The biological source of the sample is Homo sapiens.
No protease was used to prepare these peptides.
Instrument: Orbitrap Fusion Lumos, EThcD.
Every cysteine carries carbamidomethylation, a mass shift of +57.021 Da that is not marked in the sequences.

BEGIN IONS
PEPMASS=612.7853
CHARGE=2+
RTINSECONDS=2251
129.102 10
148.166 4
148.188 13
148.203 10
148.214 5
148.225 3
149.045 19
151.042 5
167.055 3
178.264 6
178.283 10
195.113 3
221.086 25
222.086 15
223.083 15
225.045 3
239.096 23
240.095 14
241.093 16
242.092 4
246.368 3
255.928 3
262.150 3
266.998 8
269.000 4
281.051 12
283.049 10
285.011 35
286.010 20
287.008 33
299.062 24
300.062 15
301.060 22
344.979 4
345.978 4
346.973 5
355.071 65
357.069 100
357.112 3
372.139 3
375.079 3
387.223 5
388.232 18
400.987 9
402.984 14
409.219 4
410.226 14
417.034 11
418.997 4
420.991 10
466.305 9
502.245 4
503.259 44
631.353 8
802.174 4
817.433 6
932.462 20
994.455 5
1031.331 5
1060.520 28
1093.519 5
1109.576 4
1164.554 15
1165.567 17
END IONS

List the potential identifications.
DVRDKWDQY
Chance of being right: 0.99
Runners-up: n/a

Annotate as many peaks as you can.
387.223: c3-H
388.232: c3
409.219: c6++
503.259: c4
631.353: c5
817.433: c6
932.462: c7
994.455: z7
1060.520: c8
1093.519: z8

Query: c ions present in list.
c3, c4, c5, c6, c7 and c8.

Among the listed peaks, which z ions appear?
z7 and z8.

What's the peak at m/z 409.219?
The ion at m/z 409.219 is c6++, corresponding to the first 6 residues (DVRDKW), charge 2+.